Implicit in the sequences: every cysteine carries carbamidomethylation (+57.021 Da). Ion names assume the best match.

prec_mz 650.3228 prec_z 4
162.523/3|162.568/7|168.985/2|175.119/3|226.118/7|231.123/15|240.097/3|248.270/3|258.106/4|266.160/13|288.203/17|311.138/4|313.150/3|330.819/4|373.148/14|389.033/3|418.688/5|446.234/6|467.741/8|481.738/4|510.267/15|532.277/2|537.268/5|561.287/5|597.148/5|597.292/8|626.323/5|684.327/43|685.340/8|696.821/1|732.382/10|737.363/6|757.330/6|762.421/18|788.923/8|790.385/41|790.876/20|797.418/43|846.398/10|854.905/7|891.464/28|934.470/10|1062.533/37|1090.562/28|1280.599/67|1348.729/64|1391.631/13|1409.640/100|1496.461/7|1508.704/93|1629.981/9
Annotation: 175.119 y1 +R, 597.292 y5, 684.327 y6 +S, 797.418 y7 +L, 934.470 y8 +H, 467.741 y8^2+, 1062.533 y10 +GA, 1280.599 y12 +SM, 1409.640 y13 +E, 1508.704 y14 +V, 790.385 y15^2+ +A, 266.160 b2 +KH, 762.421 b7, 891.464 b8 +E, 446.234 b8^2+, 510.267 b9^2+ +Q, 1090.562 b10 +A, 1391.631 y13-H2O, 696.821 y13-NH3^2+, 537.268 b10-NH3^2+, 226.118 internal-PQ, 240.097 internal-EQ-H2O, 258.106 internal-EQ, 313.150 internal-PQS
Possible peptides: {"KHPQSALEQAVESMGAHLSAYTSR": "99%"}
Modifications: none
Elemental formula: C110H176N34O37S
Monoisotopic mass: 2597.2656 Da
Precursor mass error: -1.4 ppm
Bond coverage: 13 of 23
Precursor neutral mass: 2597.262 Da
Stretches of unproven order: K1-H2, P3-L7, S13-M14, G15-A16, A20-S23

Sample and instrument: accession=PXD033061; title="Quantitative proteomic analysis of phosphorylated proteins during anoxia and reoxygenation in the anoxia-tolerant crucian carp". Species: Carassius carassius. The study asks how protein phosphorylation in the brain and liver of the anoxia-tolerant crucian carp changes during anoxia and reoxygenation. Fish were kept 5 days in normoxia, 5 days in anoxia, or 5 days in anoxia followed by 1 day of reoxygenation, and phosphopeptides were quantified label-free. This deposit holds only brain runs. The proteins underwent trypsin digestion. Which instrument? Q Exactive.